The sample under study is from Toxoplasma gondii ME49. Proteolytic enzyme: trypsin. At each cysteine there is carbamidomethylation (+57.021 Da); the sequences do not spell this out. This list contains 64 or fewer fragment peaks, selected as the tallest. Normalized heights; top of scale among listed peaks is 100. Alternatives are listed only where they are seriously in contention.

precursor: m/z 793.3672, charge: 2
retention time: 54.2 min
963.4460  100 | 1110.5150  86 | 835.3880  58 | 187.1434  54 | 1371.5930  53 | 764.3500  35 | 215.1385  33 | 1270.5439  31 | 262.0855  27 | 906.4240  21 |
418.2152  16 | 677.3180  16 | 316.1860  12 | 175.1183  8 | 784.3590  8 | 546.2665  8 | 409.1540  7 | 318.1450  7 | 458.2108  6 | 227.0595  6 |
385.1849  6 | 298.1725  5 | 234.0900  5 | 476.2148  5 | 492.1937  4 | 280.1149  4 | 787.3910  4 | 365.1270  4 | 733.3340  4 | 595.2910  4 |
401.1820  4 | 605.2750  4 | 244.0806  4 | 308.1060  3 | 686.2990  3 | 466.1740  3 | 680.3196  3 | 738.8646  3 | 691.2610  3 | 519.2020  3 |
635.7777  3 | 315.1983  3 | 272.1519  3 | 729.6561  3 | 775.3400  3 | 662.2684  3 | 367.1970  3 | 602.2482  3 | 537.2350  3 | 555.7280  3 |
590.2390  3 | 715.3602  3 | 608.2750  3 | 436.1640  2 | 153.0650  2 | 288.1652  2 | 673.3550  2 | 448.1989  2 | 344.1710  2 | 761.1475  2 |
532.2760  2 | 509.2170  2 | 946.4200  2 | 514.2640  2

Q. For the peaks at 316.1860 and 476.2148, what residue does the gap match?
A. Measured gap 160.0288 versus residue mass 160.0306: a match to cysteine (C) with carbamidomethylation.

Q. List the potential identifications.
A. TITCFGAASMQGWR
Reliability: 99%

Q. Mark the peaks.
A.
- y1, 175.1183
- a2, 187.1434
- b2, 215.1385
- internal-TC-28, 234.0900
- internal-TC, 262.0855
- b3-18, 298.1725
- internal-CF, 308.1060
- b3, 316.1860
- y2-17, 344.1710
- internal-CFG, 365.1270
- internal-TCF, 409.1540
- y3, 418.2152
- internal-CFGA, 436.1640
- b4-18, 458.2108
- internal-TCFG, 466.1740
- b4, 476.2148
- b5-18, 605.2750
- y11^2, 635.7777
- y5, 677.3180
- y12^2, 686.2990
- b7-18, 733.3340
- y6, 764.3500
- precursor-18^2, 784.3590
- y7, 835.3880
- y8, 906.4240
- y9-17, 946.4200
- y9, 963.4460
- y10, 1110.5150
- y11, 1270.5439
- y12, 1371.5930

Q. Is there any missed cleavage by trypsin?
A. No missed cleavages.

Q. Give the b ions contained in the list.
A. b2, b3 and b4.

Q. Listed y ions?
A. y1, y3, y5, y6, y7, y8, y9, y10, y11 and y12.